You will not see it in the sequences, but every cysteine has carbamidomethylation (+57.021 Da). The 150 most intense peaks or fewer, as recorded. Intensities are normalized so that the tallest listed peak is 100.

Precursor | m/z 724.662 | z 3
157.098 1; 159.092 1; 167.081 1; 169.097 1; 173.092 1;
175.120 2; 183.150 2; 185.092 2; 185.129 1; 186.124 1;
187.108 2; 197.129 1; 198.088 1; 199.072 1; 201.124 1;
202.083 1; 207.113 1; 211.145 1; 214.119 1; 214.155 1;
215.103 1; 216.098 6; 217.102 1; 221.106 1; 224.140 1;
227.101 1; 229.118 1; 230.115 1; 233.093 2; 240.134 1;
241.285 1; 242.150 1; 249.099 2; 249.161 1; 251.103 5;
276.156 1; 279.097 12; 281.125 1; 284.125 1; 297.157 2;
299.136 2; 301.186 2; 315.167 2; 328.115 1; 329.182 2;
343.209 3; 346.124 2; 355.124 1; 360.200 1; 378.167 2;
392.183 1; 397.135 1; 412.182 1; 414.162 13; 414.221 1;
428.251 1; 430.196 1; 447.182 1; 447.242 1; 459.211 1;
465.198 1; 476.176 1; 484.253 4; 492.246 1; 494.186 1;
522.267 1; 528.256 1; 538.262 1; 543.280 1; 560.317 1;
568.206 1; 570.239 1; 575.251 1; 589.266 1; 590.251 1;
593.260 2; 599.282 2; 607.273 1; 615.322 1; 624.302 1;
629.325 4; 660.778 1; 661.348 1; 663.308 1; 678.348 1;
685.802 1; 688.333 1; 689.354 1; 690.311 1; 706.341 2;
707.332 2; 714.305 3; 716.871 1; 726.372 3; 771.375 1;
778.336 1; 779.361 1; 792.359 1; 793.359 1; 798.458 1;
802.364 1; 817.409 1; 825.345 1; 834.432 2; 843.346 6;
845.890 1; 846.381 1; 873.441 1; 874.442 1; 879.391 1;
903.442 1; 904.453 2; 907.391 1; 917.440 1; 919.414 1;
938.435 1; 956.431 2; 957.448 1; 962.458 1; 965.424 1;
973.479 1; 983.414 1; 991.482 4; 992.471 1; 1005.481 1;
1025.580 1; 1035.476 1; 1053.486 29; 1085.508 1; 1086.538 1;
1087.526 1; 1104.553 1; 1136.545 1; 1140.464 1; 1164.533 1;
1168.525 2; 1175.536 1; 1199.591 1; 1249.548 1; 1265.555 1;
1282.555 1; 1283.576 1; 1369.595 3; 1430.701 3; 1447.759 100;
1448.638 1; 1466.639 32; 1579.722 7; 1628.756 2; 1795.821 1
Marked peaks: 276.156 -> y2, 484.253 -> y4, 599.282 -> y5, 714.305 -> y6, 843.346 -> y7, 956.431 -> y8, 1053.486 -> y9, 1282.555 -> y11, 1369.595 -> y12, 1466.639 -> y13, 1579.722 -> y14, 279.097 -> b2, 378.167 -> b3, 465.198 -> b4, 593.260 -> b5, 706.341 -> b6, 329.182 -> y3-H2O, 825.345 -> y7-H2O, 1035.476 -> y9-H2O, 1448.638 -> y13-H2O, 845.890 -> y15-NH3 2+, 447.182 -> b4-H2O, 575.251 -> b5-H2O, 688.333 -> b6-H2O, 251.103 -> a2, 678.348 -> a6, 281.125 -> PSN-H2O internal, 297.157 -> VSQ-H2O internal, 299.136 -> PSN internal, 315.167 -> VSQ internal, 414.162 -> PSND internal, 428.251 -> VSQL internal, 430.196 -> DVSQ internal, 570.239 -> PIEDD internal, 624.302 -> PSNDPI internal
ID: YDVSQLPSNDPIEDDHAEK
Probability: 99%
Alternative assignments: -
Formula: C92H138N24O37 | Monoisotopic mass: 2170.9655 Da | Matched intensity: 41% | Bond coverage: 14 of 18 | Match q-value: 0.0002 | Neutral mass: 2170.964 Da

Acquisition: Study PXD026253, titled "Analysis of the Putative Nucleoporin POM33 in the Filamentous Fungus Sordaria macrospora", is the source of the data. Organism: Sordaria macrospora. Sample conditions: material: mycelium; medium: biomalt maize medium (BMM), liquid; time: 3 days growth; extract: anti-TagRFP-T pulldown, in-gel tryptic digest. The protein sample was treated with trypsin for digestion. Which instrument? Q Exactive HF. Fragment peaks have been charge-reduced to 1+ wherever their charge could be determined.